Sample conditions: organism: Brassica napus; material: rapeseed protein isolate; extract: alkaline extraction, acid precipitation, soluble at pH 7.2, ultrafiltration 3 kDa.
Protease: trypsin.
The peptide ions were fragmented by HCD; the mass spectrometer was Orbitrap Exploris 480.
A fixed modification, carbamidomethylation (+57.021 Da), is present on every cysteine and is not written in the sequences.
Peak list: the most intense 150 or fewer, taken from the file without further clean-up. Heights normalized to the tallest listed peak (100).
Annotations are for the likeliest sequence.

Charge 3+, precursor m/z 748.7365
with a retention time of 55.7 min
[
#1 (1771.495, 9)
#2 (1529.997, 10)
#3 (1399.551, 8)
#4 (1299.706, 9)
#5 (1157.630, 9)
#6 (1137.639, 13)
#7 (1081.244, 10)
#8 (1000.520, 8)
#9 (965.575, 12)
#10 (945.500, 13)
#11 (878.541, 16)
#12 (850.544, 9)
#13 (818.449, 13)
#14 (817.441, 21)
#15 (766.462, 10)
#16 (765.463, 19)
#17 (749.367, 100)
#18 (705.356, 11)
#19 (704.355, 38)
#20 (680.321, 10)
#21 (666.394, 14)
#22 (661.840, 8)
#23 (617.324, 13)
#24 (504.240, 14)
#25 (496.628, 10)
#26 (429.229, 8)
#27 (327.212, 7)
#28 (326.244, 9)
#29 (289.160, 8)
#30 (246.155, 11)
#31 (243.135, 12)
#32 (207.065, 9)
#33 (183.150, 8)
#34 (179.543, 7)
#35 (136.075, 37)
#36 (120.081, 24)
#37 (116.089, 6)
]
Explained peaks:
- y2, 246.155
- y4, 504.240
- y5, 617.324
- y6, 704.355
- y7, 817.441
- y8, 945.500
- b3, 327.212
- b6, 666.394
- b7, 765.463
- b8, 878.541
- b9, 965.575
- b12, 1299.706
- a8, 850.544
- internal LE, 243.135
- imm. Y, 136.075
- y6 iso1, 705.356
- b7 iso1, 766.462
- y7 iso1, 818.449
Sequences that fit:
  RGLPLEVISNGYQISLEEAR (99%)
Chemical formula: C98H162N28O32
Mass error: -1.5 ppm
Explained intensity: 51%
Backbone bonds with an ion: 11 of 19
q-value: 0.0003
Peptide ends: one end was not made by the enzyme